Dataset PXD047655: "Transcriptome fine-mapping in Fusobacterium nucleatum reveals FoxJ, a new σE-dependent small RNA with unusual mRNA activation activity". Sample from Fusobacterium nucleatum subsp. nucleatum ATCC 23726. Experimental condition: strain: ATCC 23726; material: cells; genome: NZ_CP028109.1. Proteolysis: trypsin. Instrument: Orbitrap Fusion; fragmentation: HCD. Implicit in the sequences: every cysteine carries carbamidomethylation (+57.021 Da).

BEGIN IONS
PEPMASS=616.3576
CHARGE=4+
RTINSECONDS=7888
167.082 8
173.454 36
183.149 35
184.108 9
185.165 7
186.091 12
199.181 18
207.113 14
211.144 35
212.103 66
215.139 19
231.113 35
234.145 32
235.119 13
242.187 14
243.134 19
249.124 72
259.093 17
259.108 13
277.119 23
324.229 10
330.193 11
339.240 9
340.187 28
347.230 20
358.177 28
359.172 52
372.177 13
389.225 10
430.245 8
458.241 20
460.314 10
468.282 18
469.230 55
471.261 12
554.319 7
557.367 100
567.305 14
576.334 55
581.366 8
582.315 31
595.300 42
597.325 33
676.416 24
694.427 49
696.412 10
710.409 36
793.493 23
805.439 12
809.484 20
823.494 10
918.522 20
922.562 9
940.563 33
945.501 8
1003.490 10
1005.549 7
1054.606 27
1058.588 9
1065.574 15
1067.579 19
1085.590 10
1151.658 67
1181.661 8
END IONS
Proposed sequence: EFVLKPLEEIIPNFVHPLLSK
Probability: 99%
Error: +1.1 ppm
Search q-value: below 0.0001
Protein's organism: Fusobacterium nucleatum
Stretches of unproven order: E1-F2, L4-E9, S20-K21
Peak assignments: 183.149 [int. PL-CO]; 184.108 [int. PN-CO]; 211.144 [int. PL]; 212.103 [int. PN]; 215.139 [int. LE-CO]; 234.145 [y2]; 235.119 [int. HP]; 242.187 [int. LK]; 243.134 [int. LE]; 249.124 [a2]; 259.093 [int. EE]; 259.108 [b2-H2O]; 277.119 [b2]; 324.229 [int. IIP]; 339.240 [int. LKP]; 340.187 [int. PLE]; 347.230 [y3]; 358.177 [b3-H2O]; 359.172 [int. PNF]; 372.177 [int. LEE]; 458.241 [int. PNFV]; 460.314 [y4]; 468.282 [int. KPLE]; 469.230 [int. PLEE]; 471.261 [b4-H2O]; 557.367 [y5]; 576.334 [y10^2]; 582.315 [int. PLEEI]; 595.300 [int. PNFVH]; 676.416 [y6-H2O]; 694.427 [y6]; 696.412 [y18^3]; 793.493 [y7]; 940.563 [y8]; 1054.606 [y9]; 1058.588 [b18^2]; 1067.579 [b9-H2O]; 1085.590 [b9]; 1151.658 [y10]